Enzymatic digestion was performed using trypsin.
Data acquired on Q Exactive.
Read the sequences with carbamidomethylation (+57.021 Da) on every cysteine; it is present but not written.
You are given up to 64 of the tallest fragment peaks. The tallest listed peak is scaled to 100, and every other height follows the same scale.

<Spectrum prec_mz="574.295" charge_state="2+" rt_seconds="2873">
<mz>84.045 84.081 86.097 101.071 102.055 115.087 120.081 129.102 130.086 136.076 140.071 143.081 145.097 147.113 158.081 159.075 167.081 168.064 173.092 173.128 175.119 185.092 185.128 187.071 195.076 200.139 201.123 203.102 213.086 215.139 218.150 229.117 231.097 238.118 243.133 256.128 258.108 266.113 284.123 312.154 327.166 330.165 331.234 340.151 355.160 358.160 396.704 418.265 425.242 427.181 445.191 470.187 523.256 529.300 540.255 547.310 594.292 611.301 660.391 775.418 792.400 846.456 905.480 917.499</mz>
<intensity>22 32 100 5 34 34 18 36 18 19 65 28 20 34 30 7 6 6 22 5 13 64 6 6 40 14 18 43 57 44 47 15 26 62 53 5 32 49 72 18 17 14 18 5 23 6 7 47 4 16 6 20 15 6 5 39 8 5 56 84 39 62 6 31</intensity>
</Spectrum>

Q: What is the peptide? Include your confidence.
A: ETAADLESLAK - 99%

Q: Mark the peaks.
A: 84.045: imm. E-H2O, 84.081: imm. K-NH3, 86.097: imm. L/I, 102.055: a1+, 115.087: internal AA-CO, 129.102: y1-H2O+, 130.086: y1-NH3+, 143.081: internal AA, 145.097: internal TA-CO, 147.113: y1+, 159.075: internal AD-CO, 173.092: internal TA, 185.128: internal LA, 187.071: internal AD, 200.139: y2-H2O+, 201.123: y2-NH3+, 203.102: a2+, 213.086: b2-H2O+, 215.139: internal LE-CO, 218.150: y2+, 229.117: internal DL, 231.097: b2+, 243.133: internal LE, 258.108: internal AAD, 284.123: b3-H2O+, 312.154: internal LES-H2O, 330.165: internal LES, 331.234: y3+, 340.151: internal DLE-H2O, 355.160: b4-H2O+, 358.160: internal DLE, 418.265: y4+, 445.191: internal DLES, 470.187: b5-H2O+, 529.300: y5-H2O+, 547.310: y5+, 660.391: y6+, 775.418: y7+, 846.456: y8+, 917.499: y9+

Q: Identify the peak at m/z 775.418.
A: At m/z 775.418: y7+, corresponding to the last 7 residues (DLESLAK), charge 1+.